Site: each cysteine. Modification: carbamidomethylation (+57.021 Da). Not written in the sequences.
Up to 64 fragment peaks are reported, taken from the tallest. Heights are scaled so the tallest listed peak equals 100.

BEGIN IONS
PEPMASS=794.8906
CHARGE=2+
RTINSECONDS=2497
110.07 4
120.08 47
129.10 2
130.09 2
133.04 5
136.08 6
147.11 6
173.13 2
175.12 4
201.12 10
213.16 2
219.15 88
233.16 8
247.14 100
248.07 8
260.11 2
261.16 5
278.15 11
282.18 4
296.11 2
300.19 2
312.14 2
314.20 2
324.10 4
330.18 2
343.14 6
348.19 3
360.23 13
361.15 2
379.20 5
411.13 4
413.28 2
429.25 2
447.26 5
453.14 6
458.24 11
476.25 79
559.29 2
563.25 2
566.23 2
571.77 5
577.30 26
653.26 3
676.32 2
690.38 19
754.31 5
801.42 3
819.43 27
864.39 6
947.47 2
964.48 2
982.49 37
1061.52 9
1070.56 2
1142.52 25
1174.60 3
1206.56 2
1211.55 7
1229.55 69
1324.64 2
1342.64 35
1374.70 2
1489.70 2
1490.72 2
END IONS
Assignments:
120.08,immonium F
129.10,y1-H2O
130.09,y1-NH3
133.04,immonium C(cam)
136.08,immonium Y
147.11,y1
173.13,internal LS-CO
201.12,internal LS
219.15,a2
233.16,internal FL-CO
247.14,b2
248.07,internal SC
261.16,internal FL
278.15,y2
296.11,internal CY-CO
324.10,internal CY
330.18,internal FLS-H2O
343.14,internal LSC-H2O
348.19,internal FLS
360.23,b3
361.15,internal LSC
379.20,y3
411.13,internal SCY
429.25,b4-H2O
447.26,b4
453.14,internal CYE
458.24,y4-H2O
476.25,y4
559.29,y5-H2O
563.25,y9-NH3^2
566.23,internal CYEL
571.77,y9^2
577.30,y5
690.38,y6
801.42,y7-H2O
819.43,y7
964.48,y8-H2O
982.49,y8
1142.52,y9
1211.55,y10-H2O
1229.55,y10
1324.64,y11-H2O
1342.64,y11
1489.70,y12
1490.72,y12+i
Peptide matches:
#1 VFLSCYELTPTMK, 99%
Formula: C72H113N15O21S2; Theoretical neutral mass: 1587.7677 Da; Error: -0.7 ppm; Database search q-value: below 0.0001

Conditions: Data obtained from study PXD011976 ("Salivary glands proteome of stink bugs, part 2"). Biological source: Nezara viridula. The proteins were cleaved with trypsin. What were the spectra measured on? Q Exactive Plus.